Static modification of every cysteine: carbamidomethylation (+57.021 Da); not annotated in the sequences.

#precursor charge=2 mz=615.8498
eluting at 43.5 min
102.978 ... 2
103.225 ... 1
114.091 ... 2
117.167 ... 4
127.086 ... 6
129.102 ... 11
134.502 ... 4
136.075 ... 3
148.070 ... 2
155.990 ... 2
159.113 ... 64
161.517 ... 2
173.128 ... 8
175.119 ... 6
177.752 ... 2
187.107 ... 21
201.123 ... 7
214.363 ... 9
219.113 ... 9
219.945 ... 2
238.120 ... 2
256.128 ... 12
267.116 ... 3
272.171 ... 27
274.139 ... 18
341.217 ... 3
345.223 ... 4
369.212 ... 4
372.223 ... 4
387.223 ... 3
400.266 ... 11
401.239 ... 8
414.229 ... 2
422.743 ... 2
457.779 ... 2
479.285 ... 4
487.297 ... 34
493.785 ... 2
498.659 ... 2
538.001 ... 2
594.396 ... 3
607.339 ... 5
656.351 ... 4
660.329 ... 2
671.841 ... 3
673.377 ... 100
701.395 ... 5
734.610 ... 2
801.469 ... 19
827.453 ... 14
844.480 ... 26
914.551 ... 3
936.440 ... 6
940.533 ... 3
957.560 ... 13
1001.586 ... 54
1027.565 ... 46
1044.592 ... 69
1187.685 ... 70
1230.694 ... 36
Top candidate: SVSLK[Carbamyl]WSKPR
Est. probability: 0.90
Other candidates: -
Elemental formula: C55H91N17O15
Calculated monoisotopic mass: 1229.6881 Da
Error: -2.4 ppm
Neutral mass: 1229.685 Da
Identified fragments: 673.377 = y5; 1044.592 = y8; 159.113 = a2; 1027.565 = y8-NH3; 1230.694 = p; 487.297 = y4; 272.171 = y2; 844.480 = y6; 187.107 = b2; 274.139 = b3; 827.453 = y6-NH3; 957.560 = y7; 256.128 = b3-H2O; 400.266 = y3; 173.128 = SL-CO internal; 201.123 = SL internal; 175.119 = y1; 607.339 = p-NH3^2; 369.212 = b4-H2O; 656.351 = y5-NH3; 372.223 = SLK[Carbamyl] internal; 479.285 = y7^2; 940.533 = y7-NH3; 387.223 = b4; 414.229 = y6-NH3^2; 422.743 = y6^2

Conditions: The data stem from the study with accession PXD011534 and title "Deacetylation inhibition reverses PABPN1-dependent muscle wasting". Sample organism: Mus musculus. Sample conditions: genotype: PABPN1 knockdown (shRNA); extract: acetyl-lysine peptide enrichment. Protein digestion was performed with trypsin. These spectra were measured on Q Exactive.